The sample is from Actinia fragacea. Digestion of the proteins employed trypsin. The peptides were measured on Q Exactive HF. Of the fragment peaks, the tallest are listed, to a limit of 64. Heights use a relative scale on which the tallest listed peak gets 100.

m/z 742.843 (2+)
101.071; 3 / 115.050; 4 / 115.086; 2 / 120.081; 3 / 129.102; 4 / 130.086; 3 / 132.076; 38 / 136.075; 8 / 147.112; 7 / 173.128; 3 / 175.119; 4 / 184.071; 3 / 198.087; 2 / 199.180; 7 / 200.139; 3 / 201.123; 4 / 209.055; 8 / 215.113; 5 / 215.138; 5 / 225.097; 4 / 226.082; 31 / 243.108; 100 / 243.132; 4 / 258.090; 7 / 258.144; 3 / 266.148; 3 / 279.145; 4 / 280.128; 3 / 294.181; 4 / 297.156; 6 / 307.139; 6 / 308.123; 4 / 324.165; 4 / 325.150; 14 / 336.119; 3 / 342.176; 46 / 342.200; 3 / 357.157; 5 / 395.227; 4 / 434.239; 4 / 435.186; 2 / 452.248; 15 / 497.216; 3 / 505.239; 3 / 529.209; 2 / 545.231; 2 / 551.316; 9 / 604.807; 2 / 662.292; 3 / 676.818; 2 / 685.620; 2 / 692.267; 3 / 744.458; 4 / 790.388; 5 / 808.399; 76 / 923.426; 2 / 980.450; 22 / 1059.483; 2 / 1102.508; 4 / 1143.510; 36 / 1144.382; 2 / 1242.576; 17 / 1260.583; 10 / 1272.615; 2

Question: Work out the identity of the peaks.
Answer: 101.071 imm(Q); 120.081 imm(F); 129.102 y1-H2O; 130.086 y1-NH3; 136.075 imm(Y); 147.112 y1; 215.113 a2; 225.097 b2-H2O; 226.082 b2-NH3; 243.108 b2; 258.090 internal PC(+57.02); 258.144 internal VGT; 294.181 y2; 324.165 b3-H2O; 325.150 b3-NH3; 336.119 internal YGD; 342.176 b3; 357.157 internal PC(+57.02)V; 395.227 y3; 434.239 y4-H2O; 435.186 internal VYGD; 452.248 y4; 505.239 b4; 545.231 b5-NH3; 551.316 y5; 662.292 internal PC(+57.02)VGTF; 676.818 y12-H2O++; 790.388 y7-H2O; 808.399 y7; 923.426 y8; 980.450 y9; 1143.510 y10; 1242.576 y11

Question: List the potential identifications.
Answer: NQVYGDPC(+57.02)VGTFK (almost certain)

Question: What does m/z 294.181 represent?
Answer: The peak at m/z 294.181 is the ion y2, which here means the last 2 residues (FK), charge 1+.

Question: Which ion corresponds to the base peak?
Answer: The peak at m/z 243.108 comes from b2, that is, the first 2 residues (NQ), charge 1+.

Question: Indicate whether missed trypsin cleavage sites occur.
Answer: No missed cleavages.

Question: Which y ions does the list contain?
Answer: y1, y2, y3, y4, y5, y7, y8, y9, y10 and y11.